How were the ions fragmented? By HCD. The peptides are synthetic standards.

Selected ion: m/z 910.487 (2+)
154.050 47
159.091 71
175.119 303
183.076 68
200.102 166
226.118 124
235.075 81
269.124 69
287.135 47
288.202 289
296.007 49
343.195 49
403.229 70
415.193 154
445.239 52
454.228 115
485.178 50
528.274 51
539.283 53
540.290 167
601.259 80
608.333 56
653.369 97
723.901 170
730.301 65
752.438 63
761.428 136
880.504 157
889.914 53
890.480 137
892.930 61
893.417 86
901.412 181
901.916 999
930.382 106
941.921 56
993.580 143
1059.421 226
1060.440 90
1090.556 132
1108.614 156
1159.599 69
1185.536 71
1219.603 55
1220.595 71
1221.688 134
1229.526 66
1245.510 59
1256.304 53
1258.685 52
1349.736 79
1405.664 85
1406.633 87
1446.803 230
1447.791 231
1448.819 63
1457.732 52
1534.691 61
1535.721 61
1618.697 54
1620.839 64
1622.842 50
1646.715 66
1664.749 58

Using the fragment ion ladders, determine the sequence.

Neutral mass 1818.959 Da (precursor m/z 910.487, 2+).

y series (read from the C-terminus; start 19.018, water plus a proton):
y1 175.119: +156.101 = R
y2 288.202: +113.083 = L/I
y3 403.229: +115.027 = D
y4 540.290: +137.061 = H
y5 653.369: +113.079 = L/I
y6 752.438: +99.069 = V
y7 880.504: +128.066 = Q
y8 993.580: +113.076 = L/I
y9 1108.614: +115.034 = D
y10 1221.688: +113.074 = L/I
y11 1349.736: +128.048 = Q
y12 1446.803: +97.067 = P
From: last y ion; to: whole peptide (MH+); difference: 373.16 = an unassigned stretch

Beginning at a proton (1.007), read the b ions from the N-terminus:
b2 200.102: +199.095 = a gap that could be A + Q
b3 287.135: +87.033 = S

b 287.135 plus y 1446.803 differs from the neutral mass plus two protons by 87.04 = S

So far the sequence reads [gap 199.095]SSPQLDLQVLHDLR, with masses in place of the unread parts. Any L could be I.

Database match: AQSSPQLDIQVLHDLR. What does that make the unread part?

AQ accounts for the 199.095 gap (calc. 199.096).
Peptide mass: 1818.959 Da (calculated).

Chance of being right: 99%
Peaks accounted for: 175.12 = y1, 288.20 = y2, 1446.80 = y12, 723.90 = y12(2+), 540.29 = y4, 200.10 = b2, 880.50 = y7, 1108.61 = y9, 993.58 = y8, 1221.69 = y10, 454.23 = int PQLD, 653.37 = y5, 1349.74 = y11, 403.23 = y3, 269.12 = b3-18, 183.08 = b2-17, 1620.84 = y14, 752.44 = y6, 287.14 = b3
Further peaks fit a co-eluting peptide: REEGEEAEEWLSSLR/2 at m/z 910.43, with 415.19 = b3, 601.26 = b5, 730.30 = b6, 761.43 = y6, 930.38 = b8, 1059.42 = b9, 1090.56 = y9, 1534.69 = y13